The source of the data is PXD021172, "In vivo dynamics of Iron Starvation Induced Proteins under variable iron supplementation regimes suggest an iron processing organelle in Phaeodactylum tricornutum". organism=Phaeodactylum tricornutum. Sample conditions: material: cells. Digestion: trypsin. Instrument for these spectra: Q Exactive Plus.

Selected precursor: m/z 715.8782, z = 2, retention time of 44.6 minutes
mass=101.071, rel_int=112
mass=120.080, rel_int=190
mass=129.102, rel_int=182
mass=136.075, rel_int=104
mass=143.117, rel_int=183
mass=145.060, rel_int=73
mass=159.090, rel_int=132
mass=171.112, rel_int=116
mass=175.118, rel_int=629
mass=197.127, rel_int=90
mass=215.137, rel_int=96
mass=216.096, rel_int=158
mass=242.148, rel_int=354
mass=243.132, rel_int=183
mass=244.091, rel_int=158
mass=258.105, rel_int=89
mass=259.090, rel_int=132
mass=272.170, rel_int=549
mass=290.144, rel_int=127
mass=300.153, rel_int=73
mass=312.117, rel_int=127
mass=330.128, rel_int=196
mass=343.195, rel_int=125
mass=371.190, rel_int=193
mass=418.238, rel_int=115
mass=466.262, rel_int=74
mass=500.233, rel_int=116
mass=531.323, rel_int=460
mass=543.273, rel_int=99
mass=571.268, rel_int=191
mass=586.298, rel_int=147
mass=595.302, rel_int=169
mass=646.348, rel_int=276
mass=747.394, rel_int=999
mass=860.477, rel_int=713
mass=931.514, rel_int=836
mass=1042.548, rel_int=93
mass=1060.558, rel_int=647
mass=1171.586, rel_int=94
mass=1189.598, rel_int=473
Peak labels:
mz,ion
747.39,y6
931.51,y8
860.48,y7
1060.56,y9
175.12,y1
1189.60,y10
531.32,y4
242.15,b3
646.35,y5
330.13,int(EEA)
371.19,b4
571.27,b6
143.12,int(GI-CO)
243.13,int(IE)
595.30,y10²⁺
586.30,y10-H2O²⁺
259.09,int(EE)
312.12,int(EEA-H2O)
290.14,y2
343.20,a4
171.11,int(GI)
500.23,b5
418.24,y3
101.07,a2
543.27,a6
215.14,int(IT)
1171.59,y10-H2O
1042.55,y9-H2O
197.13,int(IT-H2O)
466.26,y8²⁺
300.15,int(GIE)
Peptide call: AGIEEAITDLKDR (very strong)
Modified residues: none | Molecular formula: C60H103N17O23 | Theoretical neutral mass: 1429.7413 Da | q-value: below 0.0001 | Species: Phaeodactylum tricornutum | Order taken from the database: A1-I3